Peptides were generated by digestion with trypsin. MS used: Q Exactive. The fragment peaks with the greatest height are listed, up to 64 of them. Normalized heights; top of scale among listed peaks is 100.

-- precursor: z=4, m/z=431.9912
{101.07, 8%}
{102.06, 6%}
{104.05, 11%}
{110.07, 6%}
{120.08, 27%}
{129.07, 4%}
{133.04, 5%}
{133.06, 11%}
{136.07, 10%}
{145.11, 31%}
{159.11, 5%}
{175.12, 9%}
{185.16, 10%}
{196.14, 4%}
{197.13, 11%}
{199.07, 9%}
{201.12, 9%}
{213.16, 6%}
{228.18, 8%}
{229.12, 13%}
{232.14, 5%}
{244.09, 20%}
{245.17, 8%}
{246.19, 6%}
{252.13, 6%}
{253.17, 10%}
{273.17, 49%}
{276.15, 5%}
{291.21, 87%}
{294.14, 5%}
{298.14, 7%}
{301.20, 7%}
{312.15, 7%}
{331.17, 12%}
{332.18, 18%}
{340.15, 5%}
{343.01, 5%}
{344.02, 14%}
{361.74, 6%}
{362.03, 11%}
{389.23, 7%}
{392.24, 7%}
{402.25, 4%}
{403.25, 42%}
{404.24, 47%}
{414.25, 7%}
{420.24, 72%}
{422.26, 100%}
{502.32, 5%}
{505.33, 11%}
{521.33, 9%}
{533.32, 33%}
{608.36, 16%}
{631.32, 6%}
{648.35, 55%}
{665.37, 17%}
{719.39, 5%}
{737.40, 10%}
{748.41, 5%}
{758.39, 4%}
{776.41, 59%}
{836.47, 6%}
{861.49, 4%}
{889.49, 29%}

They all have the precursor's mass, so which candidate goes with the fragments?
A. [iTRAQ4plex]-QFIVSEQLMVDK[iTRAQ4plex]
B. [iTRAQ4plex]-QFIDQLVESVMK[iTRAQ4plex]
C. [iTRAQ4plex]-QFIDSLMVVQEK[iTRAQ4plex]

B

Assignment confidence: secure
Peak labels:
m/z 422.26: y2+
m/z 291.21: y1+
m/z 420.24: b2+
m/z 776.41: b5+
m/z 648.35: b4+
m/z 273.17: b1+
m/z 404.24: y2-H2O+
m/z 533.32: b3+
m/z 145.11: whole tag
m/z 889.49: b6+
m/z 120.08: Imm-F
m/z 244.09: internal DQ
m/z 608.36: y4+
m/z 229.12: internal ID
m/z 104.05: Imm-M
m/z 505.33: a3+
m/z 185.16: internal LV-CO
m/z 737.40: y5+
m/z 201.12: internal ID-CO
m/z 521.33: y3+
m/z 101.07: Imm-Q
m/z 245.17: a1+
m/z 392.24: a2+
m/z 213.16: internal LV
m/z 631.32: b4-NH3+
m/z 102.06: Imm-E
m/z 836.47: y6+
m/z 748.41: a5+
m/z 719.39: y5-H2O+
m/z 861.49: a6+
m/z 758.39: b5-H2O+